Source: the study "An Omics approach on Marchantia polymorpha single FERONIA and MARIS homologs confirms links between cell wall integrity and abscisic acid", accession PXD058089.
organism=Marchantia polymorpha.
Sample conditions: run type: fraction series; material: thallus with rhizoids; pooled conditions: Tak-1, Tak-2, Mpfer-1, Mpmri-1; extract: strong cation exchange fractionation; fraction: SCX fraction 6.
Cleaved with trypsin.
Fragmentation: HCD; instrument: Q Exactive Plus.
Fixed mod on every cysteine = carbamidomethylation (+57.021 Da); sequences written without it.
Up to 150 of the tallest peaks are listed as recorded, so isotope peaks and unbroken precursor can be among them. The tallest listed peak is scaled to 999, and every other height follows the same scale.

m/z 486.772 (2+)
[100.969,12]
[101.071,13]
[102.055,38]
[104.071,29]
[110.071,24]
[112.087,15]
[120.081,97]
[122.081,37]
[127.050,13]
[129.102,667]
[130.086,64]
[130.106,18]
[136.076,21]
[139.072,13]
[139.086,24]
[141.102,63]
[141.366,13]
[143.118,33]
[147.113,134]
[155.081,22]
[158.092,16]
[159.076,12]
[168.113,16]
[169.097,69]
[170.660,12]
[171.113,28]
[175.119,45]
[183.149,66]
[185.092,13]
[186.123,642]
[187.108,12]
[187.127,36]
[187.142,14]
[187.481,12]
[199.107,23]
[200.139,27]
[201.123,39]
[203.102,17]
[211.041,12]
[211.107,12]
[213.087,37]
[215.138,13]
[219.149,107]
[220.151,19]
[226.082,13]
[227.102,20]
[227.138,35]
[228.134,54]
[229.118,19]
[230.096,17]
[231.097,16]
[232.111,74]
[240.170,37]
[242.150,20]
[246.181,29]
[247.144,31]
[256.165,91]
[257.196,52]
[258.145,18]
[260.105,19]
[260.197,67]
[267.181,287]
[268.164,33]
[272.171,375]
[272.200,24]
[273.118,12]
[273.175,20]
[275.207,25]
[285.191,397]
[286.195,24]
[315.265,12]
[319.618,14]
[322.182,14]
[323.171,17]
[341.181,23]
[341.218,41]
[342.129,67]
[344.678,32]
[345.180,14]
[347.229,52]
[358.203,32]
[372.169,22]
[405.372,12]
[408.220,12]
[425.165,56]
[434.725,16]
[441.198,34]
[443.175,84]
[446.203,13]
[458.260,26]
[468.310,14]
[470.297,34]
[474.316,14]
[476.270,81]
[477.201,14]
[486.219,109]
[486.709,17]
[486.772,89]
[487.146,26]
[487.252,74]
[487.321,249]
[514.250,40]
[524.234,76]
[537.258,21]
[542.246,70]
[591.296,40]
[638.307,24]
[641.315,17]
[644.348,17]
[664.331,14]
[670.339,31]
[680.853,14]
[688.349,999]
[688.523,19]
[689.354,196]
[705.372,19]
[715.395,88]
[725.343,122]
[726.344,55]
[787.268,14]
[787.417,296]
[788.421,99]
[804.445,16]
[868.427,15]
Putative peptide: GKVPDETVK
Conf.: 0.99
Modified residues: none
Backbone bonds with an ion: 8 of 8
Residues whose order the peaks leave open: none
Fragment annotation: y6+ 688.349 | y1-H2O+ 129.102 | b2+ 186.123 | b3+ 285.191 | y7+ 787.417 | b3-H2O+ 267.181 | y6+ M+1 689.354 | y1+ 147.113 | y7+ M+1 788.421 | precursor++ 486.772 | int. PDET 443.175 | y4+ 476.270 | int. PDETV 542.246 | b2-NH3+ 169.097 | int. PDE 342.129 | y1-NH3+ 130.086 | y3+ 347.229 | a3+ 257.196 | y5+ 591.296 | int. TV 201.123 | immonium E 102.055 | int. PD 213.087 | b2+ M+1 187.127 | int. VPDE 441.198 | b3-NH3+ 268.164 | y6++ 344.678 | y6-H2O+ 670.339 | y2+ 246.181 | y8++ 458.260 | b3+ M+1 286.195 | y1-H2O+ M+1 130.106 | int. ET-CO 203.102 | int. ET 231.097 | b2-H2O+ 168.113 | y6++ M+1 345.180 | int. PD-CO 185.092